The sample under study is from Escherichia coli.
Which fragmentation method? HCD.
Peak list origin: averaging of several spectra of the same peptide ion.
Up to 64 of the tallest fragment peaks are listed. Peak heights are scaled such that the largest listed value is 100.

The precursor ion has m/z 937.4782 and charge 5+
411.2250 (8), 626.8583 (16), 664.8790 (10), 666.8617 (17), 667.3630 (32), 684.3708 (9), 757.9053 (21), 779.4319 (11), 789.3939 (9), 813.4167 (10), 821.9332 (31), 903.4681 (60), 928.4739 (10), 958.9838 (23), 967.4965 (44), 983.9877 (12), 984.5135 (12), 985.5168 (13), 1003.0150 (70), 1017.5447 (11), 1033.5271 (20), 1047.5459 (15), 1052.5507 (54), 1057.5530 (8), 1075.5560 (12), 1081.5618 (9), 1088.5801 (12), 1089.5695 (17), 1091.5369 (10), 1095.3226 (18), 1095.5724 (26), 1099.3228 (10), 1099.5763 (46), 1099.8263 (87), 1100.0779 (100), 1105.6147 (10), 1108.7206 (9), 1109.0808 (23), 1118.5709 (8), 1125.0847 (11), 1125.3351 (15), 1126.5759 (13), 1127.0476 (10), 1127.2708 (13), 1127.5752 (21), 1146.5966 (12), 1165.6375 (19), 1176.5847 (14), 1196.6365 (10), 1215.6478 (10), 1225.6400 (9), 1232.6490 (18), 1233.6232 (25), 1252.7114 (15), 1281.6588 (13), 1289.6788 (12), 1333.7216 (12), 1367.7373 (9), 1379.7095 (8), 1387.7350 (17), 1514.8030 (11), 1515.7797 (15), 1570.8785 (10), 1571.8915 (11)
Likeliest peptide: N(+0.98)ATPITNKFTN(+0.98)TSGFAN(+0.98)KTQDVLLVAQYQFDFGLRPSIAYTK
Confidence: 45%
Close rivals: NATPITN(+0.98)KFTN(+0.98)TSGFAN(+0.98)KTQDVLLVAQYQFDFGLRPSIAYTK (20%); N(+0.98)ATPITN(+0.98)KFTN(+0.98)TSGFANKTQDVLLVAQYQFDFGLRPSIAYTK (10%); N(+0.98)ATPITN(+0.98)KFTNTSGFAN(+0.98)KTQDVLLVAQYQFDFGLRPSIAYTK (10%)
Positional isomers that this scan does not fully resolve.
Organism: Escherichia coli
Fragment ions (top candidate):
y3 411.2250
y11^2+ 626.8583
y12^2+ 684.3708
y13^2+ 757.9053
y7 779.4319
y14-17^2+ 813.4167
y14^2+ 821.9332
y15^2+ 903.4681
y16-17^2+ 958.9838
y16^2+ 967.4965
y17^2+ 1003.0150
y18^2+ 1052.5507
b10 1089.5695
y19-18^2+ 1100.0779
y20^2+ 1165.6375
y11 1252.7114
y34^3+ 1281.6588
y12 1367.7373
y13 1514.8030